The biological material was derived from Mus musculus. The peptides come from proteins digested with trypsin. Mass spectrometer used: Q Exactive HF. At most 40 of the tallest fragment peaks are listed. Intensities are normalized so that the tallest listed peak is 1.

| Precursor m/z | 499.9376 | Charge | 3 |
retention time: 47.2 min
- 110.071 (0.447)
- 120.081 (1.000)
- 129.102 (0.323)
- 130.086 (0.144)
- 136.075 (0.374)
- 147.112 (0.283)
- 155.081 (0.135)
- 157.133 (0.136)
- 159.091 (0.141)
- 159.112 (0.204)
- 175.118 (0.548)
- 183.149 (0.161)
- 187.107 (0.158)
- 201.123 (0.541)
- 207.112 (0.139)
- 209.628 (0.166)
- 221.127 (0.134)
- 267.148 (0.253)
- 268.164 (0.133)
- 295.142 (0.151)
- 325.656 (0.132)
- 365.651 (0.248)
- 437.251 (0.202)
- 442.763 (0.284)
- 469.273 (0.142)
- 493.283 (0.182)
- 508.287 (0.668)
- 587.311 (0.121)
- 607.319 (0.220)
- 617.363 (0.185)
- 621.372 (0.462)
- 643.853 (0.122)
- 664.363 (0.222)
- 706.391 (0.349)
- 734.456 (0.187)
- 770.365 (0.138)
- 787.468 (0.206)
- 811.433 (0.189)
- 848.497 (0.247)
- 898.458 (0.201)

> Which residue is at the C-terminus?
R, arginine.

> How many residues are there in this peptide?
13 residues in total.

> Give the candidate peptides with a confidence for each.
1. NPLGMHNLLAYVR | near certain, 99%

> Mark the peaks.
imm(H) 110.071, imm(Y) 136.075, y1 175.118, internal PLG 268.164, b6 2+ 325.656, y3 437.251, y8 2+ 493.283, y4 508.287, y10 2+ 587.311, y5 621.372, y11 2+ 643.853, y6 734.456, y7 848.497

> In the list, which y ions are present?
y1, y3, y4, y5, y6, y7, y8, y10 and y11.

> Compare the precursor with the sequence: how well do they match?
The computed m/z is 499.9380; the error is therefore -0.8 ppm.